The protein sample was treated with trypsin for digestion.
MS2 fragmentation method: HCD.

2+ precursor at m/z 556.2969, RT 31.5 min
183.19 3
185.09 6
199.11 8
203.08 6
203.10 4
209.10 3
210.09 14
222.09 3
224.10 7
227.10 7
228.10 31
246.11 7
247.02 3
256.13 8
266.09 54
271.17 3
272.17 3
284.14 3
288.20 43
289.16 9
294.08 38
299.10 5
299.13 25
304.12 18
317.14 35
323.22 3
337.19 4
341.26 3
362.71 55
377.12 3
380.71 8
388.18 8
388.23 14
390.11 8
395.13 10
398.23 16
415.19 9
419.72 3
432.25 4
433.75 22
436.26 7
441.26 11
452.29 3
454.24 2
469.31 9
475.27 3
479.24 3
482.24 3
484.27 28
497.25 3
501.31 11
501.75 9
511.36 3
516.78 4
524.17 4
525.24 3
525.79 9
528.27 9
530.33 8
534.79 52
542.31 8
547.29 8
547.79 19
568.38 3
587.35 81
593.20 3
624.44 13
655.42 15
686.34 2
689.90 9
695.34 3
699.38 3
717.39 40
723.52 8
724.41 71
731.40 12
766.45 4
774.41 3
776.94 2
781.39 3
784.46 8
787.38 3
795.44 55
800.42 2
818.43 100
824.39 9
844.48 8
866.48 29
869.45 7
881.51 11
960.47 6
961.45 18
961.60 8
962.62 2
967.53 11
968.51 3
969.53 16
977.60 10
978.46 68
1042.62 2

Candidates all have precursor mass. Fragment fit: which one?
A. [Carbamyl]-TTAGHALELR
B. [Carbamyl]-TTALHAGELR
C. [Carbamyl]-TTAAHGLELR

Answer C: [Carbamyl]-TTAAHGLELR.

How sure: near certain
Fragment assignments: [(587.35, "y5"), (724.41, "y6"), (362.71, "y6(2+)"), (795.44, "y7"), (288.20, "y2"), (317.14, "b3"), (228.10, "b2-18"), (866.48, "y8"), (484.27, "y9(2+)"), (299.13, "b3-18"), (433.75, "y8(2+)"), (547.79, "prec-17(2+)"), (398.23, "y7(2+)"), (967.53, "y9"), (824.39, "b8"), (530.33, "y4"), (388.18, "b4"), (547.29, "prec-18(2+)"), (246.11, "b2"), (209.10, "internal AH"), (525.24, "b5"), (695.34, "b7"), (497.25, "a5"), (475.27, "y9-18(2+)"), (271.17, "y2-17")]